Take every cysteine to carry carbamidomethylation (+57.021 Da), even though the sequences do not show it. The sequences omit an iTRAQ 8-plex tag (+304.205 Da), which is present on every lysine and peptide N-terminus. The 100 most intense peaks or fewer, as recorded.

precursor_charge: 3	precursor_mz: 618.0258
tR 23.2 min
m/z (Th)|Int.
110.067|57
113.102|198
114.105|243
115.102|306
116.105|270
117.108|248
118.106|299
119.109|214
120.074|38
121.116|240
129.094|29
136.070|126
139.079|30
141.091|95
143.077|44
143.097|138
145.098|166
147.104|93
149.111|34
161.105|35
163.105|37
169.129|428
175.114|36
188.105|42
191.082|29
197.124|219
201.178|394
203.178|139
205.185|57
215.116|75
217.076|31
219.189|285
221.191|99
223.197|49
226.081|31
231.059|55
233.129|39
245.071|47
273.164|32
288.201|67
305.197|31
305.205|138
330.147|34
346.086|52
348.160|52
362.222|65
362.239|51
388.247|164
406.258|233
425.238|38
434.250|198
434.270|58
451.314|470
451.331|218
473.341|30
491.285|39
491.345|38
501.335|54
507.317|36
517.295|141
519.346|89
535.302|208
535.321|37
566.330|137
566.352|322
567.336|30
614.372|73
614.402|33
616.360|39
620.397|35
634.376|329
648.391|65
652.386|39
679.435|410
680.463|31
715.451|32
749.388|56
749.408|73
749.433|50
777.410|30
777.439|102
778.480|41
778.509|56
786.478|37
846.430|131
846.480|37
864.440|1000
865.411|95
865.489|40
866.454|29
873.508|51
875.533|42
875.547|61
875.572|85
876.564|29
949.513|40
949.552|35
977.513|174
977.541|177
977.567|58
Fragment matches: 113.102 -> reporter; 114.105 -> reporter; 115.102 -> reporter; 116.105 -> reporter; 117.108 -> reporter; 118.106 -> reporter; 119.109 -> reporter; 121.116 -> reporter; 406.258 -> b1; 451.314 -> y1; 491.345 -> a2; 501.335 -> b2-H2O; 519.346 -> b2; 566.352 -> y2; 616.360 -> b3-H2O; 634.376 -> b3; 679.435 -> y3; 749.408 -> b4; 778.509 -> y4; 846.430 -> b5-H2O; 864.440 -> b5; 875.547 -> y5; 977.513 -> b6
Possible identities:
1) TIDN(deam)DIPVIDK | 99%
Mods: deamidation on N4 | Molecular formula: C68[13C]14H138N18[15N]2O27 | Theoretical neutral mass: 1851.0451 Da | Error: +5.7 ppm | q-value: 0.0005 | Order taken from the database: none

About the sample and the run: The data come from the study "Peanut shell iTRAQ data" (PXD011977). Derived from Arachis hypogaea. Sample details: run type: fraction series; material: shell; extract: high-pH reversed-phase peptide fraction; itraq channels: mixed treatment conditions. Protease used: trypsin. Which instrument? TripleTOF 5600.